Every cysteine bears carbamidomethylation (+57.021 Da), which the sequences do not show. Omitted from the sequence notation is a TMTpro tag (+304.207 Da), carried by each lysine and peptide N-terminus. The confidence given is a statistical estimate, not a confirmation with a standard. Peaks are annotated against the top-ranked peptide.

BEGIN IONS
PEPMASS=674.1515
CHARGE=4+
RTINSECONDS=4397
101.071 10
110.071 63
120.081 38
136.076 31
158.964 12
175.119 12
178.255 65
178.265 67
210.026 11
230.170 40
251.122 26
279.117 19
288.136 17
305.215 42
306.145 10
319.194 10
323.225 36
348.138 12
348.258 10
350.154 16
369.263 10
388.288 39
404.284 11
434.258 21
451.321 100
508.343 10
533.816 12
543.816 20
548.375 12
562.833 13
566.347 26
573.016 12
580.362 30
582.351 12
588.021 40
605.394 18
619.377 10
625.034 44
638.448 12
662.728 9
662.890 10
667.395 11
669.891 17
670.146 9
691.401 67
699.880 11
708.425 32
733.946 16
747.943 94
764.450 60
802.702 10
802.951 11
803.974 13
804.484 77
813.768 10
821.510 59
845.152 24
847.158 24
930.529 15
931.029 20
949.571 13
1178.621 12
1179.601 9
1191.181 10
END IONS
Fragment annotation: 451.321 y1 | 580.362 y2 | 708.425 y3 | 821.510 y4 | 949.571 y5 | 543.816 y6(2+) | 562.833 b5(2+) | 619.377 b6(2+) | 662.890 b7(2+) | 691.401 b8(2+) | 747.943 b9(2+) | 804.484 b10(2+) | 582.351 b11(3+) | 625.034 b12(3+) | 662.728 b13(3+) | 669.891 parent-17(4+) | 101.071 immonium Q | 110.071 immonium H | 305.215 intact tag | 670.146 parent-17(4+)+i
Peptide call: SNKGELSGLLHQLQEK 99%
Mods: only the fixed ones; Monoisotopic mass: 2692.5693 Da; Backbone bonds with an ion: 11 of 15; Protein match: Kinectin (Ktn1, Q61595); Location: 325-340; Species: Mus musculus; Precursor neutral mass: 2692.577 Da

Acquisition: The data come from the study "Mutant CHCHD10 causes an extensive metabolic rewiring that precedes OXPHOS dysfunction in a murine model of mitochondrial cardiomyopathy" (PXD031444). The sample was taken from Mus musculus. Recorded for this sample: material: heart. The proteins underwent trypsin digestion. Instrument and fragmentation method: Orbitrap Fusion Lumos, HCD.